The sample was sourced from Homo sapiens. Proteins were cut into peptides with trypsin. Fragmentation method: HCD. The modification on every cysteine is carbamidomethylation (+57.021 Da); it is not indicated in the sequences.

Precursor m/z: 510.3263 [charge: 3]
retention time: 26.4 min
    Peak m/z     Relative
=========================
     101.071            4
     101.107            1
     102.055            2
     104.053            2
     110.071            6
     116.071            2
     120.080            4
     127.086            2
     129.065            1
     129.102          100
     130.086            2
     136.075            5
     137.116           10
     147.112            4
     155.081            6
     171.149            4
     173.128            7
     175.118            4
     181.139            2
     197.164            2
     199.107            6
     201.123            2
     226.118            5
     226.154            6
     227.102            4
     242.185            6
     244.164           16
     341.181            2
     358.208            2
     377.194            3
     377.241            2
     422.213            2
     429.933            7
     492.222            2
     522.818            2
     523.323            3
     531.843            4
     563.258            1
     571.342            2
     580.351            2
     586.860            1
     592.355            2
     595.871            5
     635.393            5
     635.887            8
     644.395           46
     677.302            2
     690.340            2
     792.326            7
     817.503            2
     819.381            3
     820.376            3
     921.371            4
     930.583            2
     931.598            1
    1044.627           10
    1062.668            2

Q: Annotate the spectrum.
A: 147.112 [y1 +K] | 244.164 [y2 +P] | 358.208 [y3 +N] | 1062.668 [y9] | 531.843 [y9++] | 595.871 [y11++ +GA] | 644.395 [y12++ +P] | 429.933 [y12+++] | 242.185 [b2 +LK] | 930.583 [b9] | 129.102 [y1-H2O] | 130.086 [y1-NH3] | 226.154 [y2-H2O] | 341.181 [y3-NH3] | 523.323 [y9-NH3++] | 635.887 [y12-NH3++] | 226.118 [internal PGA] | 592.355 [internal PGAPLR] | 101.107 [immonium K]

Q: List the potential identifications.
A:
#1 LKPGAPLRPKLNPK | 99%